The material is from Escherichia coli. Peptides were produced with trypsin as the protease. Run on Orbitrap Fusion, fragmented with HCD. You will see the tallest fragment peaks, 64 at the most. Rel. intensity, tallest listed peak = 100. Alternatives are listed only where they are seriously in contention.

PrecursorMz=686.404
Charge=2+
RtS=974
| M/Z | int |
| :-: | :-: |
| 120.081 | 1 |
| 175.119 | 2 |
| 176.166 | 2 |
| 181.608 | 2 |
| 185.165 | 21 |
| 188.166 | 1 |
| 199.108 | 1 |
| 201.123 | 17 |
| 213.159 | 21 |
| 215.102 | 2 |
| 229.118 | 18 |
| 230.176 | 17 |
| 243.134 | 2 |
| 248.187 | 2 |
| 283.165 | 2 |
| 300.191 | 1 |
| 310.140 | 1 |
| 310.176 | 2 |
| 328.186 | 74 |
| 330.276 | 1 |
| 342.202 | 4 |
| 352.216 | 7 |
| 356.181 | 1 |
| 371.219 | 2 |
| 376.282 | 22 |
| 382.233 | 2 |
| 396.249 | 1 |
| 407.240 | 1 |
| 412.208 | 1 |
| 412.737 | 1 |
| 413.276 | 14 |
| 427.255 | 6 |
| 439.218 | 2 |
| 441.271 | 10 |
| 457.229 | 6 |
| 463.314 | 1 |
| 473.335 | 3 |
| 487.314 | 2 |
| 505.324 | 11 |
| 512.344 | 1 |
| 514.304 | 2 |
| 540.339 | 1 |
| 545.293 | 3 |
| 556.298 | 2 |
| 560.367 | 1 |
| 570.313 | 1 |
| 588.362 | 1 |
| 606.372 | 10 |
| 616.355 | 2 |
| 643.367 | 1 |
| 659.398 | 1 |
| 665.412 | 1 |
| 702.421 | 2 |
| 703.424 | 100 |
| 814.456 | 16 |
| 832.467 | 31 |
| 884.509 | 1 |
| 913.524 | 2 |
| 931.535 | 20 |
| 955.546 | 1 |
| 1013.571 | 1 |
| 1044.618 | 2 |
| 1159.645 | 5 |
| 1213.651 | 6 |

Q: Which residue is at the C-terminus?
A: That is lysine (K).

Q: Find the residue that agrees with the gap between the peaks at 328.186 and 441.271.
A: Gap 113.085: leucine or isoleucine (L/I), residue mass 113.084.

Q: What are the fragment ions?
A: 703.424 y4, 328.186 b3, 832.467 y5, 376.282 y1, 185.165 a2, 213.159 b2, 931.535 y6, 229.118 int(DI), 201.123 int(DI-CO), 814.456 y5-H2O, 413.276 a4, 505.324 y2, 606.372 y3, 441.271 b4, 457.229 int(DIVE), 427.255 int(VDIV), 1159.645 y8, 342.202 int(IVE), 1044.618 y7, 487.314 y2-H2O, 215.102 int(VD), 310.176 b3-H2O, 514.304 y7-NH3++, 913.524 y6-H2O, 588.362 y3-H2O, 300.191 a3, 512.344 a5, 199.108 int(PT), 540.339 b5

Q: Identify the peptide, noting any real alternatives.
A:
  LVDIVEPTEK[TMT6plex] 99%